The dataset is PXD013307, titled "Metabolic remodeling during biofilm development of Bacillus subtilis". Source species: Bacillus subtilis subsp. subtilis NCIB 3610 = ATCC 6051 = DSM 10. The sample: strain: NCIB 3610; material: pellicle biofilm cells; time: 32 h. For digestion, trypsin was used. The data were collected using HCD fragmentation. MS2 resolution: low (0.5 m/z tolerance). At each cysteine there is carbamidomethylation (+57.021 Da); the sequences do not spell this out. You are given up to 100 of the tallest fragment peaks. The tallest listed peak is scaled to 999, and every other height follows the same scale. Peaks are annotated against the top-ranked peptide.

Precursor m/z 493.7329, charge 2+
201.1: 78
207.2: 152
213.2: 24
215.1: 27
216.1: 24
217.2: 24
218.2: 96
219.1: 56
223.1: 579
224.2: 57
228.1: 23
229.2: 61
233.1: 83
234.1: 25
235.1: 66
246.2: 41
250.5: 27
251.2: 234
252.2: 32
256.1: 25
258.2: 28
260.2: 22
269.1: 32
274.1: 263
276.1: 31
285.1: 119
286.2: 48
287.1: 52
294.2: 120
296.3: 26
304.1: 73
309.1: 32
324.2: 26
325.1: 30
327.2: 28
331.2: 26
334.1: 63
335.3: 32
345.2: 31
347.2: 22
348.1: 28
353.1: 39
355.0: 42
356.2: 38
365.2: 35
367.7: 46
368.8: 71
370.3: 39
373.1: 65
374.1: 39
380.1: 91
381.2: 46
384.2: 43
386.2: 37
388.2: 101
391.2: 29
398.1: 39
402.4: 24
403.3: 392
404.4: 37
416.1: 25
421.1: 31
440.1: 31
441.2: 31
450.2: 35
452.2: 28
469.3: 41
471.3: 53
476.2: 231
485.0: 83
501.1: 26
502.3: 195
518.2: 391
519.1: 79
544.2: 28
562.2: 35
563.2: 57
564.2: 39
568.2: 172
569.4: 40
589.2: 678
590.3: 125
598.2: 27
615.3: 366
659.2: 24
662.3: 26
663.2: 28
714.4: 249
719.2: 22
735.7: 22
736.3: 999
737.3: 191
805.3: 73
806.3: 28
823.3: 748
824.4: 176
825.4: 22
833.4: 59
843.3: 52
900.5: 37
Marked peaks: 304.1: y2; 403.3: y3; 518.2: y4; 589.2: y5; 736.3: y6; 823.3: y7; 251.2: b2; 398.1: b3; 469.3: b4; 287.1: y2-NH3; 386.2: y3-NH3; 805.3: y7-H2O; 233.1: b2-H2O; 380.1: b3-H2O; 223.1: a2; 404.4: y3 13C; 519.1: y4 13C; 590.3: y5 13C; 737.3: y6 13C; 824.4: y7 13C
Shortlist:
#1 YSFADVER 99%
Theoretical neutral mass: 985.4505 Da; Mass error: +0.7 ppm; Explained intensity: 53%; Backbone bonds with an ion: 6 of 7; Source protein: HTH-type transcriptional regulator TnrA (tnrA, Q45666); Protein positions: 51-58; Measured neutral mass: 985.451 Da